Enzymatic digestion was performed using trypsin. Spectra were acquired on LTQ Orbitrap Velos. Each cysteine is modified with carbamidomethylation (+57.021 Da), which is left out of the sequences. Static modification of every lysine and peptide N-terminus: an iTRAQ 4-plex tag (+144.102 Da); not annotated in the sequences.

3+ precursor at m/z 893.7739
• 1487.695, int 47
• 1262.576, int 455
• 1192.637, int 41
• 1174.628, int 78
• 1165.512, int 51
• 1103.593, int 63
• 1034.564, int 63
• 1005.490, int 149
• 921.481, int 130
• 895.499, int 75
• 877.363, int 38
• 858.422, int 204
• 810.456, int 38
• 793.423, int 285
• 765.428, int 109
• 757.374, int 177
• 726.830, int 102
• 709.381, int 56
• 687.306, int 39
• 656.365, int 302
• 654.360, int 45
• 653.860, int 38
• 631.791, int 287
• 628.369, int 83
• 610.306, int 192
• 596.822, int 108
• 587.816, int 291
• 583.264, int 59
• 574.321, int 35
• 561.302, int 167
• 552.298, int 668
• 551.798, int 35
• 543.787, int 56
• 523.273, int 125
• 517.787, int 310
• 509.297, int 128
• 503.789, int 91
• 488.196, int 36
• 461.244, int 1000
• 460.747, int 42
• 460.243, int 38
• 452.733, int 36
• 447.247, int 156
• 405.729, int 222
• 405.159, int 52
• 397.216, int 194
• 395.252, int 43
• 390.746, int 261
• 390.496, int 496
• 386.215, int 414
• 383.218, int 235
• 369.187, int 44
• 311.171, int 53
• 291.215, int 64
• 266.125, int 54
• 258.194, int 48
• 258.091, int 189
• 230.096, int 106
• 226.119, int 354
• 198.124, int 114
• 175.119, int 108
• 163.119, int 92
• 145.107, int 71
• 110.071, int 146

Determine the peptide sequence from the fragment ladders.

Precursor record: m/z 893.7739 | charge 3+ | neutral mass 2678.300 Da.

y ions in order from the C-terminus, measured from water plus a proton (19.018):
y1 175.119: +156.101 = R
y3 386.215: +211.096 = maybe N + P; order not shown
y4 523.273: +137.058 = H
y5 610.306: +87.033 = S
y6 757.374: +147.068 = F
y7 858.422: +101.048 = T
y8 1005.490: +147.068 = F
y9 1165.512: +160.022 = C(+57.02)
y10 1262.576: +97.064 = P
y12 1487.695: +225.119 = maybe P + Q; order not shown
Remainder from the last y ion to MH+: 1191.61 = a stretch that the mass alone does not identify

b series read N-terminus first; origin at a proton (1.007):
b1 258.194: +257.187 = L/I with the terminal +144.10
b2 395.252: +137.058 = H
b3 509.297: +114.045 = N
b4 656.365: +147.068 = F
b5 793.423: +137.058 = H
b6 921.481: +128.058 = Q
b7 1034.564: +113.083 = L/I
b9 1192.637: +158.073 = maybe A + S, or G + T; order not shown

Partial sequence: LHNFHQL<gap 158.073><gap 225.119>PCFTFSH<gap 211.096>R. Any L could be I.

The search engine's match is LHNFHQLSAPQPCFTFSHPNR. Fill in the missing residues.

SA accounts for the 158.073 gap (calc. 158.069).
PQ accounts for the 225.119 gap (calc. 225.111).
PN accounts for the 211.096 gap (calc. 211.096).
Peptide mass: 2678.305 Da (calculated).

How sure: near certain
Peak annotations: 110.071 H immonium | 175.119 y1 | 198.124 internal-PQ-CO | 226.119 internal-PQ | 230.096 internal-PC-CO | 258.091 internal-PC | 258.194 b1 | 266.125 internal-HQ | 369.187 y3-NH3 | 386.215 y3 | 395.252 b2 | 397.216 b5++ | 405.159 internal-PCF | 452.733 b6-NH3++ | 461.244 b6++ | 509.297 b3 | 517.787 b7++ | 523.273 y4 | 552.298 b8-H2O++ | 561.302 b8++ | 583.264 y9++ | 587.816 b9-H2O++ | 596.822 b9++ | 610.306 y5 | 628.369 a4 | 631.791 y10++ | 656.365 b4 | 687.306 y11-NH3++ | 709.381 b11++ | 757.374 y6 | 765.428 a5 | 793.423 b5 | 858.422 y7 | 921.481 b6 | 1005.490 y8 | 1034.564 b7 | 1103.593 b8-H2O | 1165.512 y9 | 1174.628 b9-H2O | 1192.637 b9 | 1262.576 y10 | 1487.695 y12